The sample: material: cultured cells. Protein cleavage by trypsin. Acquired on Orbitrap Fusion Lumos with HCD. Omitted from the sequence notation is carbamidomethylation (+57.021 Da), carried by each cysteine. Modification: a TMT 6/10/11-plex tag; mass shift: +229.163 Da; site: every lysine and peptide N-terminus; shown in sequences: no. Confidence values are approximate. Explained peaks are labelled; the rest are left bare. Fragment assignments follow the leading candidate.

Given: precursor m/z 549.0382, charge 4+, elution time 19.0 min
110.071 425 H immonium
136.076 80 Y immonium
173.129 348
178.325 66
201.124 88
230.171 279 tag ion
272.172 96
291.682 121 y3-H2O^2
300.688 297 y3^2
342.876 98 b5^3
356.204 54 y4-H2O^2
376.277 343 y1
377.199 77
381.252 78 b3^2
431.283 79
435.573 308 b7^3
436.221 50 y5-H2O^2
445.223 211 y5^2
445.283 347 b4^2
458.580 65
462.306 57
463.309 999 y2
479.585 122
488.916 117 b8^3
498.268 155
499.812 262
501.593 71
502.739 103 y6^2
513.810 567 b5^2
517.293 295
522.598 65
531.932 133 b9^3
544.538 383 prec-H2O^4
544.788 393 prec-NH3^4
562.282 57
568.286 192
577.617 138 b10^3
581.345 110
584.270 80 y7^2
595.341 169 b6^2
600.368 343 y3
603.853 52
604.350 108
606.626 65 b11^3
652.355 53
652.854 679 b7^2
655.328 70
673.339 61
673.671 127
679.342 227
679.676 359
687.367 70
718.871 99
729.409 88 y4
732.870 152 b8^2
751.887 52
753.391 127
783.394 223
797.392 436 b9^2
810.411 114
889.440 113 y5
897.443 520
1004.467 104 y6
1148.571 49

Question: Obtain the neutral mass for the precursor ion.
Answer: The expression (m/z − 1.00728) × 4 evaluates to 2192.124 Da.

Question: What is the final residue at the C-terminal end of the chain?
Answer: It is lysine (K).

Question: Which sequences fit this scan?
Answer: SSKQHYN[+0.9840]CEHSK, probability 0.99

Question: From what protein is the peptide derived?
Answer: Serpin H1 (SERPINH1, P50454), residues 149 to 160.

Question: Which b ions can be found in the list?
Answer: b3, b4, b5, b6, b7, b8, b9, b10 and b11.

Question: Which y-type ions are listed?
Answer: y1, y2, y3, y4, y5, y6 and y7.

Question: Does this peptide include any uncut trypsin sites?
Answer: 1 altogether: after K3.